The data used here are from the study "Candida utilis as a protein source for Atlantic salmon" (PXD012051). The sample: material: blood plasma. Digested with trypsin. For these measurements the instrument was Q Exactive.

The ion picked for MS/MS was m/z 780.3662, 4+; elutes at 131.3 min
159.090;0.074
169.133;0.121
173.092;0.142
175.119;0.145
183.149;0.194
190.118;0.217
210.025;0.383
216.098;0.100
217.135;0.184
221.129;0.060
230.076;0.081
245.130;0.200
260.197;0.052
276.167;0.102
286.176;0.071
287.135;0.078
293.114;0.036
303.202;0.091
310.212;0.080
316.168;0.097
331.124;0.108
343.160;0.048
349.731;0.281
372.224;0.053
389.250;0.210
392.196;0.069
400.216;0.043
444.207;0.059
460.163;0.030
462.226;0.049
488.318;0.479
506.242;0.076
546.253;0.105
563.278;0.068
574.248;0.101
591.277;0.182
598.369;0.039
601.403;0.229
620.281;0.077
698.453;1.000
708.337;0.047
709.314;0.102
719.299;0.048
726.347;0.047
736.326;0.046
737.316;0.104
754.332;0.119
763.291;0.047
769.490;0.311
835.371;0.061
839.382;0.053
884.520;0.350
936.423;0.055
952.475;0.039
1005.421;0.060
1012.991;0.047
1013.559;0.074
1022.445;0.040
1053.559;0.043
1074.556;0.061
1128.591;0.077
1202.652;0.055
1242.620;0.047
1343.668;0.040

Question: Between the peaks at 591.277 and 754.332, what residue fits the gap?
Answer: The observed gap, 163.055, agrees with the residue mass of tyrosine (Y), 163.063.

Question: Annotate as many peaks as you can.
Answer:
175.119 y1
276.167 y2
389.250 y3
488.318 y4
601.403 y5
698.453 y6
349.731 y6 2+
769.490 y7
884.520 y8
1013.559 y9
1128.591 y10
1242.620 y11
1343.668 y12
591.277 b5
754.332 b6
372.224 y3-NH3
574.248 b5-NH3
736.326 b6-H2O
737.316 b6-NH3
221.129 a2
563.278 a5
726.347 a6
216.098 int TN
217.135 int PF-CO
230.076 int DN
245.130 int PF
310.212 int PIV
331.124 int TDN
343.160 int DNL
392.196 int PFF
444.207 int TDNL
460.163 int ETND
506.242 int PFFN
620.281 int PFFNN

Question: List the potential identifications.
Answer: FTDNLYPFFNNC[Carbamidomethyl]LETNDEDAPIVLTR
Probability correct: 99%